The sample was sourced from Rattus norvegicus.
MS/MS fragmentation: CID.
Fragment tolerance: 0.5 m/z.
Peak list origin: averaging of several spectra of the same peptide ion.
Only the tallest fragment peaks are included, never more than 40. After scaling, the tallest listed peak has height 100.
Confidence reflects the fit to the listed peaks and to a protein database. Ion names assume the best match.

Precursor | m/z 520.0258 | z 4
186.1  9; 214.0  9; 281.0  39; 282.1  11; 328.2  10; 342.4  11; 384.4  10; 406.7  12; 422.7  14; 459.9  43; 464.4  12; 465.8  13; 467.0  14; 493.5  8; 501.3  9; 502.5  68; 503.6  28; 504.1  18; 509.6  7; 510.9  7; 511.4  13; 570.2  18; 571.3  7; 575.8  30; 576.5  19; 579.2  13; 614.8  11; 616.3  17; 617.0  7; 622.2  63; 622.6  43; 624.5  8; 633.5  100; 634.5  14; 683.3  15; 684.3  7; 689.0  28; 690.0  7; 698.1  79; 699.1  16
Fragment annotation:
467.0 → y8++
575.8 → y10++ +FA
384.4 → y10+++
633.5 → y11++ +D
422.7 → y11+++
698.1 → y12++ +E
465.8 → y12+++
622.2 → y16+++
214.0 → b2 +NV
570.2 → b5 +KEV
683.3 → b6 +L
406.7 → b7++ +E
464.4 → b8++ +D
624.5 → y11-H2O++
186.1 → a2
342.4 → b6++ or b3
502.5 → y4 or y9++
571.3 → b5 iso1
684.3 → b6 iso1
Best match: NVKEVLEDFAEDGEKKVK [90%]
Modifications: none
Chemical formula: C91H149N23O32
Monoisotopic mass: 2076.0739 Da
Matched intensity: 58%
Organism: Rattus norvegicus